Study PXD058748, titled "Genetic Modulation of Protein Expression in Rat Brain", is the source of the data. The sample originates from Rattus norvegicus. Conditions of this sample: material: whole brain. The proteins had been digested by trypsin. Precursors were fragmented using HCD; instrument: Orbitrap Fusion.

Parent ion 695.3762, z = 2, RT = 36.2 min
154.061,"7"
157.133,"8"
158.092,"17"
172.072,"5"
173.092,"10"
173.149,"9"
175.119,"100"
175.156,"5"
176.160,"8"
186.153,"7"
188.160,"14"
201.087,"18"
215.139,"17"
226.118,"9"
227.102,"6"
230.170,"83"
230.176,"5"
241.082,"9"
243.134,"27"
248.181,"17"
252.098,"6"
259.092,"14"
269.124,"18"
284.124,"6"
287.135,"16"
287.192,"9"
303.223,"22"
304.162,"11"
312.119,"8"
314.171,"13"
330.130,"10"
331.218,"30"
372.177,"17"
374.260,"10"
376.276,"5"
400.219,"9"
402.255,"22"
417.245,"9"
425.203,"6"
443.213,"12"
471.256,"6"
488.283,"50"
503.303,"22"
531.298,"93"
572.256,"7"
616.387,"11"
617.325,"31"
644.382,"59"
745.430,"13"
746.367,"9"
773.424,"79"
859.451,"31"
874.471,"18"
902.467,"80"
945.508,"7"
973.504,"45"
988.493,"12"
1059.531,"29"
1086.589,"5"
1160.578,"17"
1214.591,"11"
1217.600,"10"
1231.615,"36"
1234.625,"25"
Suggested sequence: (tmt)-TAELEEALER (99%)
Mods: a TMT 6/10/11-plex tag on the N-terminus
Formula: C56[13C]4H101N14[15N]O22
Error: +2.0 ppm
Cleavages seen: 9 of 9
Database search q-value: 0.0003
Neutral mass: 1388.738 Da
Residues whose order the peaks leave open: none
Peak identities:
175.119 → y1
304.162 → y2
417.245 → y3
488.283 → y4
617.325 → y5
746.367 → y6
859.451 → y7
988.493 → y8
1059.531 → y9
331.218 → b1
402.255 → b2
531.298 → b3
644.382 → b4
773.424 → b5
902.467 → b6
973.504 → b7
1086.589 → b8
158.092 → y1-NH3
287.135 → y2-NH3
400.219 → y3-NH3
471.256 → y4-NH3
303.223 → a1
374.260 → a2
503.303 → a3
616.387 → a4
745.430 → a5
874.471 → a6
945.508 → a7
173.092 → internal-AE-CO
201.087 → internal-AE
215.139 → internal-EL-CO
241.082 → internal-EE-H2O
243.134 → internal-EL
259.092 → internal-EE
312.119 → internal-EEA-H2O
314.171 → internal-AEL
330.130 → internal-EEA
372.177 → internal-ELE
443.213 → internal-AELE
230.170 → whole tag